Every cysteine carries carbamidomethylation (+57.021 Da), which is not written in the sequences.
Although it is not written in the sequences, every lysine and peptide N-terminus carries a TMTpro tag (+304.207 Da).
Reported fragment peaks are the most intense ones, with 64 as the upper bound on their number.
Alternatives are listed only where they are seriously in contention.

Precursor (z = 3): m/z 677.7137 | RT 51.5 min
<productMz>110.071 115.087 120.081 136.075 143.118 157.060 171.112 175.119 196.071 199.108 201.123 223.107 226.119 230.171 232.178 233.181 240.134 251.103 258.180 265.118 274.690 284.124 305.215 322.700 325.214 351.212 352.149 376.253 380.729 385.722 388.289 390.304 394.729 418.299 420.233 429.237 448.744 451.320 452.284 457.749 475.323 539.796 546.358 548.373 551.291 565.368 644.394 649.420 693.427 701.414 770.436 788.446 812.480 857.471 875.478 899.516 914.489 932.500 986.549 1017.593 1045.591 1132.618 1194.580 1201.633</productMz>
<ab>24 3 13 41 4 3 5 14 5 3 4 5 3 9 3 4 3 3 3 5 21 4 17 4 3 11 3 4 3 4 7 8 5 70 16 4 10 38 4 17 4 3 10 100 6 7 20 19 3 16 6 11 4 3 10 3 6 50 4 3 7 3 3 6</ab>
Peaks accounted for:
136.075,Imm-Y
143.118,int. GL-28
171.112,int. GL
199.108,int. TP
201.123,int. LS
223.107,int. SY-28
251.103,int. SY
265.118,int. YT
274.690,y2(2+)
284.124,int. PEG
305.215,whole tag
325.214,y3(2+)
352.149,int. SYT
390.304,a1
418.299,b1
451.320,y1
548.373,y2
644.394,b3
649.420,y3
701.414,b4
770.436,b5-18
788.446,b5
812.480,y4
857.471,b6-18
875.478,b6
899.516,y5
914.489,b7-18
932.500,b7
986.549,y6
1017.593,a8
1045.591,b8
1132.618,b9
1201.633,b10-18
Possible identities:
* LPEGSSGLSSYTPK - 0.99
Chemical formula: C78[13C]14H149N17[15N]4O29 | Mass error: +0.6 ppm | Organism: Homo sapiens | Observed mass: 2030.119 Da | Stretches of unproven order: P2-E3

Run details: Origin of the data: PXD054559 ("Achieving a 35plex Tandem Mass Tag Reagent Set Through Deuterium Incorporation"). The sample was taken from Homo sapiens. Recorded for this sample: material: cells. Digest: trypsin. Fragmentation = HCD.